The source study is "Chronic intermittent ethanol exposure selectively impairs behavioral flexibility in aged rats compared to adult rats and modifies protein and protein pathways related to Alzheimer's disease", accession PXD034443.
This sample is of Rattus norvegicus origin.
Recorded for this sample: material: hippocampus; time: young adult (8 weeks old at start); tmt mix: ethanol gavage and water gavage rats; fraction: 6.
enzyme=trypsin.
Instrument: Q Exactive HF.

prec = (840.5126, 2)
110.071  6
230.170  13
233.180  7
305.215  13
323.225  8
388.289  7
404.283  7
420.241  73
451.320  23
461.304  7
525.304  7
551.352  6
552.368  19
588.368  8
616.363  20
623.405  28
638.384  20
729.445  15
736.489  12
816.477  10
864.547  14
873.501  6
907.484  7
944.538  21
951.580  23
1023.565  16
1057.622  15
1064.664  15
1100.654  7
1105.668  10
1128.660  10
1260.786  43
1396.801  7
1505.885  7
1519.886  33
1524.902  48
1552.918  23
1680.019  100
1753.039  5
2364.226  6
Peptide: [+304.2071]-DPVLSGAIATK[+304.2071]
ID confidence: very strong
Lower-ranked matches: none
PTMs: a TMTpro tag on the N-terminus and a TMTpro tag on K11 | Formula: C63[13C]14H132N14[15N]4O22 | Monoisotopic mass: 1679.0115 Da | Precursor error: -0.5 ppm | Share of listed intensity explained: 65% | Cleavages seen: 9 of 10 | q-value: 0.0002 | Protein: Choline/ethanolamine kinase (Chkb, O54783) | Location: 160-170 | Species: Rattus norvegicus | Precursor neutral mass: 1679.011 Da
Annotated peaks: 451.320 y1 | 552.368 y2 | 623.405 y3 | 736.489 y4 | 864.547 y6 | 951.580 y7 | 1064.664 y8 | 1260.786 y10 | 420.241 b1 | 616.363 b3 | 729.445 b4 | 816.477 b5 | 873.501 b6 | 944.538 b7 | 1057.622 b8 | 1128.660 b9 | 588.368 a3 | 1680.019 parent | 525.304 int(PVLSGA) | 305.215 tag ion